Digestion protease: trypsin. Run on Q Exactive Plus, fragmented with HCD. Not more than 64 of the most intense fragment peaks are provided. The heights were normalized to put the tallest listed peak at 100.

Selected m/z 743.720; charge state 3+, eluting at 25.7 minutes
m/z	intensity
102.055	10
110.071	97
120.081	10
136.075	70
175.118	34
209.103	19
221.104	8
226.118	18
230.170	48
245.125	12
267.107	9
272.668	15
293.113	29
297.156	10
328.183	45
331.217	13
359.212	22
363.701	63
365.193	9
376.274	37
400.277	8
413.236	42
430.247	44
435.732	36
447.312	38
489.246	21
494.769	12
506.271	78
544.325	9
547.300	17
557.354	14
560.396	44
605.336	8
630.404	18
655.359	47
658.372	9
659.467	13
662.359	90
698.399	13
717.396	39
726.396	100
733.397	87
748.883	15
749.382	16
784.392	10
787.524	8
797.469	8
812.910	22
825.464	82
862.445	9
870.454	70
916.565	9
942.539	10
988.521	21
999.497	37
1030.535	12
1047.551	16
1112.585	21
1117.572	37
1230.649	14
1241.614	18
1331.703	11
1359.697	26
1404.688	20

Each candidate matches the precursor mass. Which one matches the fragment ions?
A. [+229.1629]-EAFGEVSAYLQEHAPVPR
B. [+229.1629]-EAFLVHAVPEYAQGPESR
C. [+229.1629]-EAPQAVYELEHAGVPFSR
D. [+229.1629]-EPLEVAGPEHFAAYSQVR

Best fit: C
Count of matched b and y ions: 4 for A, 3 for B, 24 for C and 4 for D.

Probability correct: 0.99
Peak labels:
102.055	imm E
110.071	imm H
120.081	imm F
136.075	imm Y
175.118	y1
209.103	internal HA
226.118	internal PQ
230.170	whole tag
245.125	y2-NH3
267.107	internal EH
293.113	internal YE
297.156	internal APQ
331.217	a1
359.212	b1
365.193	internal HAGV
430.247	b2
435.732	y8++
489.246	y4-NH3
506.271	y4
605.336	y5
655.359	b4
662.359	y6
698.399	a5
726.396	b5
733.397	y7
748.883	b11++
749.382	b11++ isotope
784.392	b12++
797.469	a6
812.910	b13++
825.464	b6
862.445	b14++
870.454	y8
988.521	b7
999.497	y9
1112.585	y10
1117.572	b8
1230.649	b9
1241.614	y11
1331.703	a10
1359.697	b10
1404.688	y12